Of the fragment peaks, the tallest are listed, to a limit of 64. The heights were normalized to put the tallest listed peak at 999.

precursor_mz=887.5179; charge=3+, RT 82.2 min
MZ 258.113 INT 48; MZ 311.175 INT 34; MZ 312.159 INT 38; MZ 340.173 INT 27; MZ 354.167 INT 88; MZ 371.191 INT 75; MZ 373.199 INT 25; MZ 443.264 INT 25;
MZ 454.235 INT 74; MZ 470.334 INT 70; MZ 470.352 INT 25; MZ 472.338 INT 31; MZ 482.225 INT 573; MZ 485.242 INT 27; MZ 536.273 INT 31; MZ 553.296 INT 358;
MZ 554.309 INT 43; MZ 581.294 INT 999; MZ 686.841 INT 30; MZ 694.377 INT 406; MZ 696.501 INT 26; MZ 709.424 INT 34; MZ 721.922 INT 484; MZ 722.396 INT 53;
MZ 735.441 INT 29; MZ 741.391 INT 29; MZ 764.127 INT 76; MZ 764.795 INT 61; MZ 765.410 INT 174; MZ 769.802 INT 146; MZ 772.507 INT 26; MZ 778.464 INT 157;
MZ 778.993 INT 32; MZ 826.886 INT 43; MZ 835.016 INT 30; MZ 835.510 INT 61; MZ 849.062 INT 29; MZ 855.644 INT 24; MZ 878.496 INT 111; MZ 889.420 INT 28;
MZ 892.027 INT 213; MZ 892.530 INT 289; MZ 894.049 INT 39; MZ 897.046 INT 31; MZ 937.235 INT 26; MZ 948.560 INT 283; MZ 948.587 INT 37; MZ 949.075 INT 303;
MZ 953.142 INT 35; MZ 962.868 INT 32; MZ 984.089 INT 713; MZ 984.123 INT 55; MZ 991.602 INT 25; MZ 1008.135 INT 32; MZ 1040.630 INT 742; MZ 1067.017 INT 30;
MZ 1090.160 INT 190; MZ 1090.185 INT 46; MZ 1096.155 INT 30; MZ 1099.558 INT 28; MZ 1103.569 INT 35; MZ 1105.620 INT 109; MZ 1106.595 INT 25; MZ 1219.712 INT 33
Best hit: (pyro)-QLEQVIAINLLPSRDIQYLPLIK (strong, 90%)
Modifications: cyclisation to pyroglutamate on the N-terminus
Elemental formula: C124H206N30O34
Error: +0.2 ppm
Cleavages seen: 9 of 22
From protein: Fibrinogen alpha chain (FGA, P02672)
Protein positions: 206-228
Organism: Bos taurus
Interpreted peaks: [(354.167, "b3"), (371.191, "int. LEQ"), (470.334, "y4"), (482.225, "b4"), (553.296, "a5"), (581.294, "b5"), (694.377, "b6"), (721.922, "y12^2"), (765.410, "b7"), (769.802, "y20^3"), (778.464, "y13^2"), (878.496, "b8"), (892.027, "y15^2"), (892.530, "y15^2 iso1"), (948.560, "y16^2"), (984.089, "y17^2"), (1040.630, "y18^2"), (1090.160, "y19^2"), (1105.620, "b10")]

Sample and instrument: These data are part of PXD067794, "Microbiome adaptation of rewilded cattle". Organism(s): Bos taurus. Sample conditions: material: feces; setting: rewilded free-ranging herd, forest and coastal foraging; extract: microbial cell protein, in-gel tryptic digest. For digestion, trypsin was used. For these measurements the instrument was timsTOF Pro.